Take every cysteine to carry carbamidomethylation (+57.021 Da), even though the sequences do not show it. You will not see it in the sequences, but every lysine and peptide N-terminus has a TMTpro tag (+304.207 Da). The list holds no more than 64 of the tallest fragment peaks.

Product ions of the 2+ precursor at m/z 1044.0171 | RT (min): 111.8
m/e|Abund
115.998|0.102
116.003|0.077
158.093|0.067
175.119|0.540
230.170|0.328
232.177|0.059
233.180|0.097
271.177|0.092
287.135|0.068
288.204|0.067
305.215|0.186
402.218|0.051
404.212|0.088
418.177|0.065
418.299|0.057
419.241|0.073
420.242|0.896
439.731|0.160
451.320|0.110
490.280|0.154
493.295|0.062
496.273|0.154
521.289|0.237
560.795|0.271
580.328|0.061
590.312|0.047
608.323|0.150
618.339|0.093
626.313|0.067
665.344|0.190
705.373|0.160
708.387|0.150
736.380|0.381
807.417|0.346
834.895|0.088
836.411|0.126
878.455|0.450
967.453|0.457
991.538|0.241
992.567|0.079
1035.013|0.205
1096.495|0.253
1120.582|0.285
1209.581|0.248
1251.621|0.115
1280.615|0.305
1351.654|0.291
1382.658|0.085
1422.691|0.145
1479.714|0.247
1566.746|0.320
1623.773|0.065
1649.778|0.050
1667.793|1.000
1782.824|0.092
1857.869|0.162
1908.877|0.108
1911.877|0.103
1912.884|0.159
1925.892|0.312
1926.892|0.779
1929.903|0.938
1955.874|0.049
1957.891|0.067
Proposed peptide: DTSGAAALEMMSQAMIR, confident
Modifications: only the fixed ones
Molecular formula: C79[13C]7H148N22[15N]2O29S3
Theoretical neutral mass: 2086.0182 Da
Explained intensity: 66%
Bond coverage: 16 of 16
Protein: RNA polymerase II-associated factor 1 homolog (PAF1, Q8N7H5)
Protein positions: 231-247
Organism: Homo sapiens
Precursor neutral mass: 2086.020 Da
Peak identities:
1667.793	y16
420.242	b1
175.119	y1
967.453	y8
878.455	b7
736.380	b5
807.417	b6
1566.746	y15
1280.615	y11
1351.654	y12
1120.582	b9
1096.495	y9
1209.581	y10
1479.714	y14
991.538	b8
521.289	b2
1035.013	prec-H2O²⁺
665.344	b4
305.215	tag ion
705.373	y6
490.280	y4
708.387	a5
608.323	b3
1422.691	y13
836.411	y7
1251.621	b10
618.339	y5
271.177	y2-NH3
1382.658	b11
419.241	y3
287.135	internal-SQA
288.204	y2
158.093	y1-NH3
418.177	internal-MSQA
493.295	a2
580.328	a3
402.218	y3-NH3
1649.778	y16-H2O
590.312	b3-H2O

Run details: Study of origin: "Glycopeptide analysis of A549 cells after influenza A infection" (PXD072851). Experimental condition: organism: Homo sapiens; influenza A virus; strain: A549; material: cells; fraction: F14. Proteins were proteolysed with trypsin. Method used for fragmentation: HCD.